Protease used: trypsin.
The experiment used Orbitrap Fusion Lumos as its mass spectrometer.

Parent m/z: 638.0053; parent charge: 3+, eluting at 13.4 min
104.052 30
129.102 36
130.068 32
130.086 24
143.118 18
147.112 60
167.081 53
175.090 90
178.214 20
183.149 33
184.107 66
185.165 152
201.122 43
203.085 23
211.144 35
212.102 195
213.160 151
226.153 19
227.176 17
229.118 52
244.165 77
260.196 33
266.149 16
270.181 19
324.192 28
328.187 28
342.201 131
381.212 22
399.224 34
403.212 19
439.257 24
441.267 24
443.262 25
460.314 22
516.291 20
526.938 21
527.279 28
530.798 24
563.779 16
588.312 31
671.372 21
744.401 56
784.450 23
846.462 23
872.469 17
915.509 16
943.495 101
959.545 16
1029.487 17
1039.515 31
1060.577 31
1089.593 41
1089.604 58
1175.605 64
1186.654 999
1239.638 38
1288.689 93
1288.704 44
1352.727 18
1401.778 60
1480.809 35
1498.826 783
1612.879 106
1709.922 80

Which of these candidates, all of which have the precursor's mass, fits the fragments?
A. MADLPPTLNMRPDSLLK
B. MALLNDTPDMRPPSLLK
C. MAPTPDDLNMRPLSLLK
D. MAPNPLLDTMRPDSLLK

Candidate D, MAPNPLLDTMRPDSLLK. b and y ions matched to peaks: 7 for A, 5 for B, 6 for C and 14 for D.

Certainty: 99%
Peak labels:
147.11	y1
260.20	y2
460.31	y4
959.55	y8
1060.58	y9
530.80	y9²⁺
1175.61	y10
588.31	y10²⁺
1288.69	y11
1401.78	y12
1498.83	y13
1612.88	y14
1709.92	y15
203.09	b2
129.10	y1-H2O
130.09	y1-NH3
328.19	y6-NH3²⁺
1480.81	y13-H2O
846.46	y15-H2O²⁺
175.09	a2
342.20	internal-LLD
439.26	internal-PLLD
104.05	immonium M